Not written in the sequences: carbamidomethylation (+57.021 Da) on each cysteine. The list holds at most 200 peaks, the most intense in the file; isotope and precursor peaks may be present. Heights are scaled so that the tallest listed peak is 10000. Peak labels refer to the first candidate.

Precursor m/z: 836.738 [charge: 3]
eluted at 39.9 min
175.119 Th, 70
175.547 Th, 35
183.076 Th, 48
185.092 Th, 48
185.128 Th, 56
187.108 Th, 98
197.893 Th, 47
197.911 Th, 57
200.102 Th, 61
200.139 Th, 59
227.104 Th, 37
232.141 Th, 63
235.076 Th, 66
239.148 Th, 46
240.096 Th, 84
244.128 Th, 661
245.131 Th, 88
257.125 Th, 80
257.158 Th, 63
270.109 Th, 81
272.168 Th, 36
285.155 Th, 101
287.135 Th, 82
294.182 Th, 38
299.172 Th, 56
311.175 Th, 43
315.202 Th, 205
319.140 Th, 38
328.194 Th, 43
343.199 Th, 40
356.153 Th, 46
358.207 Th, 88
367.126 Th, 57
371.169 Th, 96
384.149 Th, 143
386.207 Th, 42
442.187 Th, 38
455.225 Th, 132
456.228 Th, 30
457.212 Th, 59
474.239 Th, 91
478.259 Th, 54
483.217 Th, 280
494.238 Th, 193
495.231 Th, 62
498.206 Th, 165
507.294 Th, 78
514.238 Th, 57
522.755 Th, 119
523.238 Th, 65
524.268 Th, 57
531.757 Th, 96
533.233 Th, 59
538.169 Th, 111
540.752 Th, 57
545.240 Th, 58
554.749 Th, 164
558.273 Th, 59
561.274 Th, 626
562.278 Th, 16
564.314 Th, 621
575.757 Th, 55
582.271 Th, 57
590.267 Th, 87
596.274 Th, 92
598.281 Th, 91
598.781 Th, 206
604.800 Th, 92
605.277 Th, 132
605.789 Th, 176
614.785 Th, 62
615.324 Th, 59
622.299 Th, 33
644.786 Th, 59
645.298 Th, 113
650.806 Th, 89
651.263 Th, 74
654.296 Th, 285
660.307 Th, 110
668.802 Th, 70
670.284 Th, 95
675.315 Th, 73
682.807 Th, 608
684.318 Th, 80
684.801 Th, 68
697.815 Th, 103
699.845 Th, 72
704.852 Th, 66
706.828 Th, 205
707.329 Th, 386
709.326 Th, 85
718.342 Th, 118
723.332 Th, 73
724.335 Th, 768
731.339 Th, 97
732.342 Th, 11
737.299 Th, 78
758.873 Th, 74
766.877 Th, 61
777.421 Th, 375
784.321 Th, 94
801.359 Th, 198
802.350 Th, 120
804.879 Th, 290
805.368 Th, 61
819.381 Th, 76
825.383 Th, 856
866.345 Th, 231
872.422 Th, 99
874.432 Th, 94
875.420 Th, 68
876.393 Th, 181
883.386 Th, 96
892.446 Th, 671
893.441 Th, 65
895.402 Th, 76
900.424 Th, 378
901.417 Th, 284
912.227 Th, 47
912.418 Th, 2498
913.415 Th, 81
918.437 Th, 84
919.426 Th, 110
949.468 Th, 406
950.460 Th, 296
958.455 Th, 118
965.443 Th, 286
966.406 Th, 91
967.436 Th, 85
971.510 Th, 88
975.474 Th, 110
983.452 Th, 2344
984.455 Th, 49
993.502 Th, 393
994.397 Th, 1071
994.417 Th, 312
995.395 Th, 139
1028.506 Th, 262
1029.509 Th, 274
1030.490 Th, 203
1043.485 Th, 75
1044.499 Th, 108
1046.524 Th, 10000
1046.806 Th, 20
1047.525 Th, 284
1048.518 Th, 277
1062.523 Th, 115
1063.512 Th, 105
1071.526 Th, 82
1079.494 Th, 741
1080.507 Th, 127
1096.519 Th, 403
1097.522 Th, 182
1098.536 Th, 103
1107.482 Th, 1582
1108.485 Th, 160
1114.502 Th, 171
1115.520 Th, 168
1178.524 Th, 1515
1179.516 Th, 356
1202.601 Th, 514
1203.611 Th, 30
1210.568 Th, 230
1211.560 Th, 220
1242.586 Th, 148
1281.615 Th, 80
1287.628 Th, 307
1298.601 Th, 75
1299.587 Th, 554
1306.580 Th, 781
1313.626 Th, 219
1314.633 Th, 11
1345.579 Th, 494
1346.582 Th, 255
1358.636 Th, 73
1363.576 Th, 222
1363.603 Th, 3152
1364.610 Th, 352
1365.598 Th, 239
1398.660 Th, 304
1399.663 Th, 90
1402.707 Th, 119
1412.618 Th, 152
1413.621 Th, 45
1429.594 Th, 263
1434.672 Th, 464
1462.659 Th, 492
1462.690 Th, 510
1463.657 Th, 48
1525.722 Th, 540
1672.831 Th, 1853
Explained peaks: y4 at 507.294, y5 +G at 564.314, y7 +NV at 777.421, y8 +D at 892.446, y9 +G at 949.468, y10 +P at 1046.524, y12 +GV at 1202.601, b2 +SV at 187.108, b6 at 737.299, b7 +E at 866.345, b8 +Q at 994.397, b9 +L at 1107.482, b10 +A at 1178.524, b11 +Q at 1306.580, b12 +G at 1363.603, b13 +V at 1462.690, y3-NH3 at 343.199, y8-H2O at 874.432, y8-NH3 at 875.420, y10-H2O at 1028.506, y10-NH3 at 1029.509, y13-NH3 at 1313.626, b7-CH4SO at 802.350, b9-CH4SO at 1043.485, b9-H2O^2+ at 545.240, b11-CH4SO at 1242.586, b11-H2O^2+ at 644.786, b12-H2O at 1345.579, b13-NH3^2+ at 723.332, a8 at 966.406, a9 at 1079.494, a13 at 1434.672, internal LA at 185.128, internal AQ at 200.102, internal AQG at 257.125, internal PGD at 270.109, internal QGV at 285.155, internal GFN at 319.140, internal PGDN at 384.149, internal PGDNV at 483.217, b8 iso1 at 995.395, y10 iso1 at 1047.525, b9 iso1 at 1108.485, y12 iso1 at 1203.611, y13-NH3 iso1 at 1314.633, b12-H2O iso1 at 1346.582, b12 iso1 at 1364.610
First choice: SVEM[Oxidation]HHEQLAQGVPGDNVGFNVK - 99%
Molecular formula: C107H166N32O36S
Calculated mass: 2507.1863 Da
Matched intensity: 50%
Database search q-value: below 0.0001
Protein match: Elongation factor 1-alpha (TEF, Q09069)
Residues: 290-312
Likely interfering peptide: TGAGVSTQGLWHYPAK/2 at m/z 836.93, with b4 at 287.135, y3 at 315.202, y5 at 615.324, y8 at 971.510, b13 at 1358.636

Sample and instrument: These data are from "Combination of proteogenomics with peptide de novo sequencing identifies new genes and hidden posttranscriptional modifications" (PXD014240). Organism: Sordaria macrospora. The sample: strain: R19027 (wild type); genotype: wild type; genome: PRJNA391581; material: mycelium; time: 7 days; medium: BMM liquid medium; method: trypsin digestion, pH 8. Peptides were produced with trypsin as the protease.